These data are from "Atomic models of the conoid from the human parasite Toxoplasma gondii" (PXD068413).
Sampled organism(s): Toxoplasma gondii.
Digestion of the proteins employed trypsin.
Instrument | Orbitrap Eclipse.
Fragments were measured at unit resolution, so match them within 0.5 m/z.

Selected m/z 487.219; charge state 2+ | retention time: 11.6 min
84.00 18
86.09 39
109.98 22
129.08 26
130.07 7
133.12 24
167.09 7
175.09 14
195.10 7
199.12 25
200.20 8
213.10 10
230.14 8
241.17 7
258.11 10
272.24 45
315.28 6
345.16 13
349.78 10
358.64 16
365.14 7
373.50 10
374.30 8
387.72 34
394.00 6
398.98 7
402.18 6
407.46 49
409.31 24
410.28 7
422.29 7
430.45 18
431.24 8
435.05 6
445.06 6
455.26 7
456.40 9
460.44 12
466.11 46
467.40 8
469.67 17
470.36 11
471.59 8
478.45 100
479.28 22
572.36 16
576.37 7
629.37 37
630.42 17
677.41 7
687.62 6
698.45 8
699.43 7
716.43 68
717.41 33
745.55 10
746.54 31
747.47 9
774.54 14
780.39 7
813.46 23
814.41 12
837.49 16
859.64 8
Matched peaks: [(175.09, "y1+"), (272.24, "y2+"), (409.31, "y3+"), (572.36, "y4+"), (629.37, "y5+"), (315.28, "y5++"), (716.43, "y6+"), (358.64, "y6++"), (813.46, "y7+"), (407.46, "y7++"), (258.11, "b2+"), (345.16, "b3+"), (402.18, "b4+"), (241.17, "b2-NH3+"), (133.12, "a1+"), (230.14, "a2+"), (478.45, "precursor-H2O++"), (109.98, "immonium H"), (410.28, "y3+ isotope"), (630.42, "y5+ isotope"), (717.41, "y6+ isotope"), (814.41, "y7+ isotope")]
Peptide: C[Carbamidomethyl]PSGYHPR
Match probability: 0.99
Modified residues: carbamidomethylation on C1
Monoisotopic mass: 972.4236 Da
Bond coverage: 7 of 7
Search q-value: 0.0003
Measured neutral mass: 972.423 Da